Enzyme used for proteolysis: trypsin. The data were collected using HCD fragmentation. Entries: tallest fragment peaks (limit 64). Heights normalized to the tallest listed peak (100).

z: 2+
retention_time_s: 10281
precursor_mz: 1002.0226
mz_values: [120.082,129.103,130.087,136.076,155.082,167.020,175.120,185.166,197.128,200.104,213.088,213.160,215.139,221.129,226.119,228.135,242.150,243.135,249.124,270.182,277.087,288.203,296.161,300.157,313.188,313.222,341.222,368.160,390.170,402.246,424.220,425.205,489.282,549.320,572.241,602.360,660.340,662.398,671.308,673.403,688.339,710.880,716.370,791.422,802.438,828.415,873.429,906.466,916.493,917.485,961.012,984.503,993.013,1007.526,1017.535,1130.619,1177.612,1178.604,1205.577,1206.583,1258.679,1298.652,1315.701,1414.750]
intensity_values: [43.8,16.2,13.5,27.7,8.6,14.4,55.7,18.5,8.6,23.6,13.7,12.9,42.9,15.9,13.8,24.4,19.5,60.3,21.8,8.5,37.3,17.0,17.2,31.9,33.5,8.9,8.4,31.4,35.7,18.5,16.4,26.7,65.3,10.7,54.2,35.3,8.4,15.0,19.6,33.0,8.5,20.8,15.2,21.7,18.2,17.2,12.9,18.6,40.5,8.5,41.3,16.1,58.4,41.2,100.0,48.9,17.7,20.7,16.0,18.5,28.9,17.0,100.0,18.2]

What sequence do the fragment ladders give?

A precursor at m/z 1002.0226 with charge 2+ means a neutral mass of 2002.031 Da.

The y-ion series, read from the C-terminus, with a start of 19.018 (water plus a proton):
y1 175.120: +156.102 = R
y2 288.203: +113.083 = L/I
y3 402.246: +114.043 = N
y4 489.282: +87.036 = S
y5 602.360: +113.078 = L/I
y6 673.403: +71.043 = A
y7 802.438: +129.035 = E
y8 916.493: +114.055 = N
y9 1017.535: +101.042 = T
y10 1130.619: +113.084 = L/I
y11 1258.679: +128.060 = Q
y12 1315.701: +57.022 = G
y13 1414.750: +99.049 = V
Going from the last y ion to the whole peptide (MH+): 588.29 = residues left unassigned

Reading the b ions from the N-terminus, with a proton (1.007) as the start:
b2 200.104: +199.097 = a gap consistent with A + Q
b3 313.188: +113.084 = L/I
b ion 688.339: +375.151 = residues left unassigned
b ion 873.429: +185.090 = a gap consistent with A + N, or G + Q

b 313.188 plus y 1414.750 differs from the neutral mass plus two protons by 276.11 = a gap consistent with E + F

Combined: [199.097]L[276.11]VGQLTNEALSNLR. These steps give only the mass of each gap. I and L are not distinguished.

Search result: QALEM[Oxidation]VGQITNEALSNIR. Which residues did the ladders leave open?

Gap 199.097 -> QA (199.096)
Gap 276.11 -> EM[Oxidation] (276.078)
The whole peptide comes to 2002.015 Da, against 2002.031 measured.

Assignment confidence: almost certain, 99%
Fragment assignments: 1017.535 -> y9, 1315.701 -> y12, 489.282 -> y4, 243.135 -> int(LE), 993.013 -> precursor-H2O^2, 175.120 -> y1, 572.241 -> b5-NH3, 1130.619 -> y10, 215.139 -> int(IT), 916.493 -> y8, 277.087 -> int(EM[Oxidation]), 390.170 -> int(LEM[Oxidation]), 602.360 -> y5, 313.188 -> b3, 673.403 -> y6, 1258.679 -> y11, 425.205 -> b4-NH3, 228.135 -> int(NI), 200.104 -> b2, 671.308 -> b6-NH3, 242.150 -> int(QI), 402.246 -> y3, 802.438 -> y7, 1414.750 -> y13, 296.161 -> b3-NH3, 288.203 -> y2, 424.220 -> b4-H2O, 873.429 -> b8, 197.128 -> int(IT-H2O), 688.339 -> b6, 660.340 -> a6